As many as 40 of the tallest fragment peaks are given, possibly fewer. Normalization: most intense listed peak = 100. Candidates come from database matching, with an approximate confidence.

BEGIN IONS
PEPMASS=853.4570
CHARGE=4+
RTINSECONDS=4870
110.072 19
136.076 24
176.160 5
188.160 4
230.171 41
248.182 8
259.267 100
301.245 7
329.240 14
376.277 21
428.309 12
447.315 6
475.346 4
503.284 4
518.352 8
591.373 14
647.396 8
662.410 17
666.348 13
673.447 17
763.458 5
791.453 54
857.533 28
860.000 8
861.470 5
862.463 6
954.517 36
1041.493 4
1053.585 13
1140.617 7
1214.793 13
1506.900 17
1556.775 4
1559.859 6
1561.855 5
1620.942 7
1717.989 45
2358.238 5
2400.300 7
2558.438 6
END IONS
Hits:
- [TMT6plex]-VVYAEYVSEATN[Deamidated]HPNYEK[TMT6plex]PIEAAK[TMT6plex] (likely, 80%)
- [TMT6plex]-VVYAEYVSEATNHPN[Deamidated]YEK[TMT6plex]PIEAAK[TMT6plex] (unlikely, 5%)
- [TMT6plex]-VVYAEYVSEATNHPNYEK[TMT6plex]PIEAAK[TMT6plex] at M+1 (unlikely, 5%)
Source protein: Thiol peroxidase (tpx, P80864) | Species: Bacillus subtilis
Interpreted peaks, assuming the first:
* 376.277 = y1
* 447.315 = y2
* 518.352 = y3
* 647.396 = y4
* 857.533 = y6
* 1214.793 = y7
* 1506.900 = y9
* 1620.942 = y10
* 1717.989 = y11
* 2358.238 = y17
* 329.240 = b1
* 428.309 = b2
* 591.373 = b3
* 662.410 = b4
* 791.453 = b5
* 954.517 = b6
* 1053.585 = b7
* 1140.617 = b8
* 1556.775 = b12
* 301.245 = a1
* 763.458 = a5
* 861.470 = internal PNYEK[TMT6plex]
* 110.072 = imm H
* 136.076 = imm Y
* 230.171 = intact tag

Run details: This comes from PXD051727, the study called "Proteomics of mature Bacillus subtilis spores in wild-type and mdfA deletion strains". This one is from Bacillus subtilis PY79. The sample: strain: PY79; material: mature spores; extract: high pH reversed-phase peptide fraction; fraction: 3. Protease used: trypsin. The data come from Orbitrap Fusion.